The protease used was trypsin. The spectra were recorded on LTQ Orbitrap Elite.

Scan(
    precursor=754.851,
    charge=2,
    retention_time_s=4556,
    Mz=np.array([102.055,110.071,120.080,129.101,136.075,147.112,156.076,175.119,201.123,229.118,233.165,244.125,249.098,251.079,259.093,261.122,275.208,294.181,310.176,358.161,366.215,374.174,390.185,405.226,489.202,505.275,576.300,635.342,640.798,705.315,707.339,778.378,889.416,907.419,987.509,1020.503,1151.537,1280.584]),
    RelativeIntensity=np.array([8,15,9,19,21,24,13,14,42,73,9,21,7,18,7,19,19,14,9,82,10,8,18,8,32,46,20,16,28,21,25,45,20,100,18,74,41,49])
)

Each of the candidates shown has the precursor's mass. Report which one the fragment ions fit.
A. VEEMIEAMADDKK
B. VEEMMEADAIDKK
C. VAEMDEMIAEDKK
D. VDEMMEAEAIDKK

The answer is A. b and y ions that find a matching peak: 14 for A, 10 for B, 3 for C and 3 for D.

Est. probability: 0.99
Peak assignments: 102.06 imm(E), 129.10 y1-18, 147.11 y1, 201.12 a2, 229.12 b2, 259.09 int(EE), 275.21 y2, 358.16 b3, 374.17 int(EMI), 489.20 b4, 576.30 y5, 640.80 y11(2+), 705.32 y12(2+), 707.34 y6, 778.38 y7, 889.42 y8-18, 907.42 y8, 1020.50 y9, 1151.54 y10, 1280.58 y11